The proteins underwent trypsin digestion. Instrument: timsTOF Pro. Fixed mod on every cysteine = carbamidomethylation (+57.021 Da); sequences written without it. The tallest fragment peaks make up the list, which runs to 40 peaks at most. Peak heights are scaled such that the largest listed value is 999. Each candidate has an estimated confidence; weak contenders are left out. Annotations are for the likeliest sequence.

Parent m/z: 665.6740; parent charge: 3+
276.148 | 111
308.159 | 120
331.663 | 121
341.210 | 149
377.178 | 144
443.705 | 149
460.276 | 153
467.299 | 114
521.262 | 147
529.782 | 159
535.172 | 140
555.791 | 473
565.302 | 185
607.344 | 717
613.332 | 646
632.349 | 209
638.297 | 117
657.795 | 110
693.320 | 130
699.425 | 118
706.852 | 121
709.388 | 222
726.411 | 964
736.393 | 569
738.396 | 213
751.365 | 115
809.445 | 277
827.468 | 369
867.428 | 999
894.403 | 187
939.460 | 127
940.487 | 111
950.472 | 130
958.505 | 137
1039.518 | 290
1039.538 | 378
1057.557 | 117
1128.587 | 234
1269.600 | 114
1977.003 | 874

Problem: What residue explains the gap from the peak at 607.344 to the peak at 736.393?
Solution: Peak-to-peak difference 129.049; matches glutamate (E), residue mass 129.043.

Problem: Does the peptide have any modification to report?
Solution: None.

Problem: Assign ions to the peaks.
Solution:
- y4, 460.28
- b10-H2O++, 555.79
- y5, 607.34
- b5, 613.33
- b6-NH3, 709.39
- b6, 726.41
- y6, 736.39
- b7-H2O, 809.45
- b7, 827.47
- y7, 867.43
- b8-NH3, 939.46
- y9, 1039.52
- b9-H2O, 1039.54
- b9, 1057.56
- b10, 1128.59
- y11, 1269.60

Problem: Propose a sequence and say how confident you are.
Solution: KNQLEITETAMEFLAEK
Conf.: 0.99

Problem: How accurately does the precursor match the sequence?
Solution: Taking 665.6750 as the calculated m/z, the error equals -1.4 ppm.

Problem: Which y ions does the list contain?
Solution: y4, y5, y6, y7, y9 and y11.

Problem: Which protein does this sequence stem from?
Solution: Malate synthase (BKM63_09685, A0A1J7CQK2), residues 2 to 18; it is shared, with other genes numbering 1.